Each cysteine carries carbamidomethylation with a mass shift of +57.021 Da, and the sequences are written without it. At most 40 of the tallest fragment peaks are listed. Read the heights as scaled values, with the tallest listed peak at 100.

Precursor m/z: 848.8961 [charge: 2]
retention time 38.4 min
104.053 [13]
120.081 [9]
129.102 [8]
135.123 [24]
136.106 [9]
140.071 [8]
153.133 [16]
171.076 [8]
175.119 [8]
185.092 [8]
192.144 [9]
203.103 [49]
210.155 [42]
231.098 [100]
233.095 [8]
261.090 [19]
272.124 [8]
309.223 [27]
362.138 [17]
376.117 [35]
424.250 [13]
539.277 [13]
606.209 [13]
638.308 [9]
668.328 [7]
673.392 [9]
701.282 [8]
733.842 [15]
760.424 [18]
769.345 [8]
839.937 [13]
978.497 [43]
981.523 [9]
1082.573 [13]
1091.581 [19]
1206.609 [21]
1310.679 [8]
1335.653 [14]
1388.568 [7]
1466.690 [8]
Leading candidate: TEMEDLMSSK[+6.0201]DDVGK[+6.0201] (0.99)
Modified residues: a heavy SILAC label on K10 and a heavy SILAC label on K15
Calculated monoisotopic mass: 1695.7734 Da
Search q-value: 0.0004
From protein: Myosin-9 (Myh9, Q8VDD5)
Species: Mus musculus
Order not shown by the fragments: T1-E2, M7-S8
Identified fragments:
231.098	b2
203.103	a2
978.497	y9
210.155	y2
376.117	MED internal
309.223	y3
135.123	y1-H2O
1206.609	y11
1091.581	y10
261.090	EM internal
760.424	y7
362.138	b3
153.133	y1
1335.653	y12
606.209	b5
539.277	y5
424.250	y4
104.053	imm M
192.144	y2-H2O
136.106	y1-NH3
673.392	y6
1466.690	y13
701.282	b6-H2O
233.095	EM-CO internal
272.124	DVG internal
1388.568	b12
668.328	y12 2+

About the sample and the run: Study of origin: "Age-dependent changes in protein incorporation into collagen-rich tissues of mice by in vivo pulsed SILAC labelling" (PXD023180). Sample: Mus musculus. Conditions of this sample: treatment: pulsed SILAC heavy lysine diet. Cleavage enzyme: trypsin. Fragmentation type: HCD.